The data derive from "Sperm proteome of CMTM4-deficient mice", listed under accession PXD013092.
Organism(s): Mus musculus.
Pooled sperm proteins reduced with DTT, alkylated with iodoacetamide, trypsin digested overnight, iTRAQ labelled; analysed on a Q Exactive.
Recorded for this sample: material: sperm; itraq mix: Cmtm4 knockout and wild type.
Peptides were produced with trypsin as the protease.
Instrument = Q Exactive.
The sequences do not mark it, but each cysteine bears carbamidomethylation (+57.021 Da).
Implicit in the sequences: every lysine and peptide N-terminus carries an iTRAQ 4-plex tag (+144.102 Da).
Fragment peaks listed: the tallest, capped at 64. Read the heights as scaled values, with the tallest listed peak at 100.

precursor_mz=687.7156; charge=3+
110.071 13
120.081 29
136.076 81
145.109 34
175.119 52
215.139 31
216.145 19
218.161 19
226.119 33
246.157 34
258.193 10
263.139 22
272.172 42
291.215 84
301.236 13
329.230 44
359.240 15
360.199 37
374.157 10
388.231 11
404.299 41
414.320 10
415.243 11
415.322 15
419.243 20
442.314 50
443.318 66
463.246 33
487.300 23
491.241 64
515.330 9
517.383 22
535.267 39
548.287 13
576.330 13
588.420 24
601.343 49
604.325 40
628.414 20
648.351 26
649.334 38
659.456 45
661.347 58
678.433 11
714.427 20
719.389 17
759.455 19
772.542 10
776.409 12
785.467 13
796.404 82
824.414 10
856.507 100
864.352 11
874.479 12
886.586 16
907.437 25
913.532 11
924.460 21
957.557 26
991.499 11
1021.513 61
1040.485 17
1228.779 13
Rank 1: SVGM[Oxidation]IAGGTGITPMLQVIR
Chance of being right: 0.99
Other contenders: none found
PTMs: oxidation on M4 | Calculated mass: 2060.1244 Da | Precursor mass error: +0.3 ppm | Explained intensity: 20% | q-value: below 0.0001 | Source protein: NADH-cytochrome b5 reductase 3 (Cyb5r3, Q9DCN2) | Stretches of unproven order: S1-G3, G8-G10, Q16-I18
Marked peaks: 175.119: y(1)+ | 515.330: y(4)+ | 628.414: y(5)+ | 759.455: y(6)+ | 856.507: y(7)+ | 957.557: y(8)+ | 388.231: b(3)+ | 535.267: b(4)+ | 648.351: b(5)+ | 719.389: b(6)+ | 776.409: b(7)+ | 991.499: b(10)+ | 145.109: tag ion